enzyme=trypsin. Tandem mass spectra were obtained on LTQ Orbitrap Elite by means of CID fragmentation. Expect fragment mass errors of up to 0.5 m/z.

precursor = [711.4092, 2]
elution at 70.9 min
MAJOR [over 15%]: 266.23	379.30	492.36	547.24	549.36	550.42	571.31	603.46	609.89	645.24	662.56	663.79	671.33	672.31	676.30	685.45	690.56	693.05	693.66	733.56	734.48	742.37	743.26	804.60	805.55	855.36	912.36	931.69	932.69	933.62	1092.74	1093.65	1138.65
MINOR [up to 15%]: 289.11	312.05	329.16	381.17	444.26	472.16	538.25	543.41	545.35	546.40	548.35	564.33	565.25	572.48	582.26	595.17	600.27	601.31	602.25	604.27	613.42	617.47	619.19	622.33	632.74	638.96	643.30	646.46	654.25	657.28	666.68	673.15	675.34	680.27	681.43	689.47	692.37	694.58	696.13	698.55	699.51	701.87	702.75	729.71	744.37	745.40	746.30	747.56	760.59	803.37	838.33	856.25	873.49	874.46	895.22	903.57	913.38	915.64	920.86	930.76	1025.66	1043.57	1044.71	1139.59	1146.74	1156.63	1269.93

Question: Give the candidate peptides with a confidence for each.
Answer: ESLC[Carbamidomethyl]QAALGLILK[Label:13C(6)]
Estimated probability: 99%

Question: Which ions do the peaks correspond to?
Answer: y2 266.23, y3 379.30, y4 492.36, y5 549.36, y6 662.56, y7 733.56, y8 804.60, y9 932.69, y10 1092.74, y10^2 547.24, y11^2 603.46, b6 689.47, b8 873.49, b10 1043.57, b11 1156.63, y9-17 915.64, b4-18 472.16, b5-18 600.27, b6-18 671.33, b7-18 742.37, b8-18 855.36, b9-18 912.36, b11-18 1138.65, y5 13C 550.42, y7 13C 734.48, b7-18 13C 743.26, y8 13C 805.55, b8-18 13C 856.25, b9-18 13C 913.38, y9 13C 933.62, b10 13C 1044.71, y10 13C 1093.65

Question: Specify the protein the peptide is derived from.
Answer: Methylcrotonoyl-CoA carboxylase subunit alpha, mitochondrial (MCCC1, Q96RQ3), residues 506 to 518.

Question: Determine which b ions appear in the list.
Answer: b6, b8, b10 and b11.

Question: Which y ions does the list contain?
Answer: y2, y3, y4, y5, y6, y7, y8, y9, y10 and y11.